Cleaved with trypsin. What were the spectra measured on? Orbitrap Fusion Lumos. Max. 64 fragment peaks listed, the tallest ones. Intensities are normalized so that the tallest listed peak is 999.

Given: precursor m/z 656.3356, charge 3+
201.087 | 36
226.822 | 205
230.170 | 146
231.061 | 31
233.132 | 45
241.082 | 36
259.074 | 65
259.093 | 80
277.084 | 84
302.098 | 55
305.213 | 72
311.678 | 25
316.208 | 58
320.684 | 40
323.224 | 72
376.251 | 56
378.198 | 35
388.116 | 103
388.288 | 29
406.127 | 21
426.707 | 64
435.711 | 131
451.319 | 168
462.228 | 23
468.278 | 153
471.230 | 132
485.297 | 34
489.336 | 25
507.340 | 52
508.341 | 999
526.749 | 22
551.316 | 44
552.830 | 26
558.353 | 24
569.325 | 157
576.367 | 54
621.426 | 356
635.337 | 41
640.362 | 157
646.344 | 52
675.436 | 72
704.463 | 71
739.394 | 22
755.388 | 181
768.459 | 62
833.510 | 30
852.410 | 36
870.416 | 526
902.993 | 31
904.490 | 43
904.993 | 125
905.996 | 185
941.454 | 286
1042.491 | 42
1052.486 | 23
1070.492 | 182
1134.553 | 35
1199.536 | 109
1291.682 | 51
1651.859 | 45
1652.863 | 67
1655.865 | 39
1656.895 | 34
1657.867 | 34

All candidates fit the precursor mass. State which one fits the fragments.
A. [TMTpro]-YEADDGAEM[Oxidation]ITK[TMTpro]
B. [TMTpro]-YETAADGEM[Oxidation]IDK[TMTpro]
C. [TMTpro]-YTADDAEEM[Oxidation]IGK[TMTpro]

Option C, [TMTpro]-YTADDAEEM[Oxidation]IGK[TMTpro].

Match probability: 99%
Identified fragments:
508.341,y2
870.416,b5
621.426,y3
941.454,b6
1070.492,b7
755.388,b4
451.319,y1
640.362,b3
569.325,b2
468.278,b1
1199.536,b8
388.116,internal EEM[Oxidation]-H2O
277.084,internal EM[Oxidation]
259.093,internal EE
305.213,cleaved tag
704.463,y4-CH4SO
259.074,internal EM[Oxidation]-H2O
768.459,y4
302.098,internal ADD
551.316,b2-H2O
241.082,internal EE-H2O
201.087,internal AE
852.410,b5-H2O
231.061,internal DD
833.510,y5-CH4SO
1052.486,b7-H2O
406.127,internal EEM[Oxidation]